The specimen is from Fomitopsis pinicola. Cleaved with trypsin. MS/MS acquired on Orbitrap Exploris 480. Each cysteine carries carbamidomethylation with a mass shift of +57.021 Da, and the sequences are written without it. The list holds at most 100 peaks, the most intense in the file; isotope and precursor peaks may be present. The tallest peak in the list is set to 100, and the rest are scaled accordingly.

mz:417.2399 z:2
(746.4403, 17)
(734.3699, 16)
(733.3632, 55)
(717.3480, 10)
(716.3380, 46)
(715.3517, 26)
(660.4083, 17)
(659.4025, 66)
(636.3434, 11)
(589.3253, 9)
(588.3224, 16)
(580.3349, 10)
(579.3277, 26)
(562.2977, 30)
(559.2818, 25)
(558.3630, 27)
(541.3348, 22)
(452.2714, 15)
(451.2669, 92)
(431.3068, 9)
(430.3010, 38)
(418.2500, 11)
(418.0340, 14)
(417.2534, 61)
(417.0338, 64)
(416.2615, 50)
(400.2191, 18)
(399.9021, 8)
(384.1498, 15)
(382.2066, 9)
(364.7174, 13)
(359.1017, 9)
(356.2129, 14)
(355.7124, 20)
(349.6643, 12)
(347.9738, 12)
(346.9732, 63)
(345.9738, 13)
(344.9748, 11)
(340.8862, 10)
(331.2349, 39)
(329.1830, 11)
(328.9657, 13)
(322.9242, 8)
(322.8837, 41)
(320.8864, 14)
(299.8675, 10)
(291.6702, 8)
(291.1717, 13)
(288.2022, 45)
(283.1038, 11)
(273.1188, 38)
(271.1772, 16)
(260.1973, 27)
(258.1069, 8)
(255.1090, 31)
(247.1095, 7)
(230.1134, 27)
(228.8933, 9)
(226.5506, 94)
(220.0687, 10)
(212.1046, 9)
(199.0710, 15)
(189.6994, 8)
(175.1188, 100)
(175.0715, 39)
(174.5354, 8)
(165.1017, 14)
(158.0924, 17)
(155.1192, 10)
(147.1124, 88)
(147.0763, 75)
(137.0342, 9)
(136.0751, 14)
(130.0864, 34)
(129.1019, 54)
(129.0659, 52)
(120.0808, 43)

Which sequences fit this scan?
SSTQVALK
Posterior probability: 99%
Could also be: none close

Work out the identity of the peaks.
y1 = 147.1124, y2 = 260.1973, y3 = 331.2349, y4 = 430.3010, y5 = 558.3630, y6 = 659.4025, y7 = 746.4403, b2 = 175.0715, y1-H2O = 129.1019, y1-NH3 = 130.0864, y5-NH3 = 541.3348, y7-H2O 2+ = 364.7174, b3-H2O = 258.1069, a2 = 147.0763, int. TQV = 329.1830, int. TQVA = 400.2191, y4 13C = 431.3068, y6 13C = 660.4083

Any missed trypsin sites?
There are none.

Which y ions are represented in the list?
y1, y2, y3, y4, y5, y6 and y7.

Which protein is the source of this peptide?
Uncharacterized protein (FOMPIDRAFT_97285, S8ECV4, Fomitopsis schrenkii), residues 994 to 1001.